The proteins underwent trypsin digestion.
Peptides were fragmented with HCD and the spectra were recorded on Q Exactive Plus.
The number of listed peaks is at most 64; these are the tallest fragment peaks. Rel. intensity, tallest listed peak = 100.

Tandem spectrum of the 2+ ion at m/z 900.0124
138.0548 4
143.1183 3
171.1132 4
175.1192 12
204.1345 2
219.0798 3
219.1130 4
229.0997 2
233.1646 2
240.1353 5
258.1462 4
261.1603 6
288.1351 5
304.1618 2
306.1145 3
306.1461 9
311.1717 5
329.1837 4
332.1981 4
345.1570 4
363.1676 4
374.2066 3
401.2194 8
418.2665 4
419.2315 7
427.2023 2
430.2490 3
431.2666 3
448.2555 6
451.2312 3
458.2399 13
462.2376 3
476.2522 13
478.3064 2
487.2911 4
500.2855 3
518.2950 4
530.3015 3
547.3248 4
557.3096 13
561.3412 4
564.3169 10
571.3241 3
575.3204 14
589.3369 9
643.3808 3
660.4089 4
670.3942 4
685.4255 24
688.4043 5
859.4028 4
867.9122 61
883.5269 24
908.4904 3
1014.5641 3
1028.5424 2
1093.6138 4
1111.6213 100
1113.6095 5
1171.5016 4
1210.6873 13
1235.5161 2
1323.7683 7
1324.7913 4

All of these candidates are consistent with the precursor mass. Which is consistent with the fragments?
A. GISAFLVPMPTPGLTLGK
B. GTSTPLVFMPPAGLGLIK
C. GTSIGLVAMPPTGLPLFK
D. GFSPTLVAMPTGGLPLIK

GISAFLVPMPTPGLTLGK, option A. Matched b and y ions: 14 for A, 0 for B, 0 for C and 0 for D.

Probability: 99%
Annotated peaks: 204.1345 y2, 418.2665 y4, 685.4255 y7, 883.5269 y9, 1014.5641 y10, 1111.6213 y11, 1210.6873 y12, 1323.7683 y13, 171.1132 b2, 258.1462 b3, 329.1837 b4, 476.2522 b5, 589.3369 b6, 688.4043 b7, 1093.6138 y11-H2O, 240.1353 b3-H2O, 311.1717 b4-H2O, 458.2399 b5-H2O, 571.3241 b6-H2O, 670.3942 b7-H2O, 143.1183 a2, 448.2555 a5, 561.3412 a6, 660.4089 a7, 219.1130 internal-AF, 229.0997 internal-PM, 233.1646 internal-FL-CO, 261.1603 internal-FL, 288.1351 internal-SAF-H2O, 306.1461 internal-SAF, 332.1981 internal-AFL, 419.2315 internal-ISAF, 427.2023 internal-PMPT, 431.2666 internal-AFLV